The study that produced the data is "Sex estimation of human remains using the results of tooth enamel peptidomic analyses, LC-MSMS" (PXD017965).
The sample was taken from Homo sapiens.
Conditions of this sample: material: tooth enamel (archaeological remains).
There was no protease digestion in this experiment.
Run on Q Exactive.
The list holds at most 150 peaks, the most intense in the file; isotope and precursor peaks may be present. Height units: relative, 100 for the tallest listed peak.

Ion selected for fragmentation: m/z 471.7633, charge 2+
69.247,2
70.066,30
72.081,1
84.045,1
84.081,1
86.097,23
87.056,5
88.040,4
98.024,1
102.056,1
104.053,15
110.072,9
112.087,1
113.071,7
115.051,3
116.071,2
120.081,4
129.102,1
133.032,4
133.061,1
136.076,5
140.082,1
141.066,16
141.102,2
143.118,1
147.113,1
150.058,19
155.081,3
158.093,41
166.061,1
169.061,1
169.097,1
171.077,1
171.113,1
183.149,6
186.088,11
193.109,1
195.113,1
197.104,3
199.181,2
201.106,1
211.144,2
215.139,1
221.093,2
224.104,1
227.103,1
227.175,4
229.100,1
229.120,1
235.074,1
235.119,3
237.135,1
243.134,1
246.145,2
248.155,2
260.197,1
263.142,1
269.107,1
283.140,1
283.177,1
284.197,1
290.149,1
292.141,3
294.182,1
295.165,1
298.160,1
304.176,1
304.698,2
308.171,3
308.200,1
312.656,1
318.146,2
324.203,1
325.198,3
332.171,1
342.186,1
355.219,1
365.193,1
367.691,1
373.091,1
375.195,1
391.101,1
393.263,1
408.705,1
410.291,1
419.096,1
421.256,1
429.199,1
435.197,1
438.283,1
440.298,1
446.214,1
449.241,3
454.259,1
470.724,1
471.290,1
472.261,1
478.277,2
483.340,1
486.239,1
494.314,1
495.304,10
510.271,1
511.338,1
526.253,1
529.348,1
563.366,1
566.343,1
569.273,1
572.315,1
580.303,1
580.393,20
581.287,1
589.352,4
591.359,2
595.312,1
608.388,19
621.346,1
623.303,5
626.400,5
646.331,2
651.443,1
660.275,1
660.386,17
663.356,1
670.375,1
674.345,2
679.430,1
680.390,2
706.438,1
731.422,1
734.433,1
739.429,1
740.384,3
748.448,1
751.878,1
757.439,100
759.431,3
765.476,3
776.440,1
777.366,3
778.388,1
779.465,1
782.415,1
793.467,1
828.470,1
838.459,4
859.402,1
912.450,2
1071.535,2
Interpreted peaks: 70.07 (Imm-P); 86.10 (Imm-L/I); 87.06 (a1); 104.05 (Imm-M); 112.09 (Imm-R-NH3); 141.10 (internal AP-CO); 143.12 (internal LG-CO); 150.06 (y1); 158.09 (a2); 169.06 (b2-NH3); 169.10 (internal AP); 171.11 (internal LG); 186.09 (b2); 263.14 (y2); 283.14 (b3); 284.20 (internal LGI); 325.20 (internal PAR); 438.28 (internal PARL); 440.30 (internal RLGI); 495.30 (internal PARLG); 589.35 (y5); 608.39 (internal PARLGI); 660.39 (y6); 663.36 (b7-NH3); 680.39 (b7); 757.44 (y7); 765.48 (a8); 776.44 (b8-NH3); 793.47 (b8); 828.47 (y8)
Interpretation: NAPARLGIM
ID confidence: 99%
Modifications: none
Calculated mass: 941.5117 Da
Mass error: +0.4 ppm
Explained intensity: 61%
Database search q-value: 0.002
Protein's organism: Homo sapiens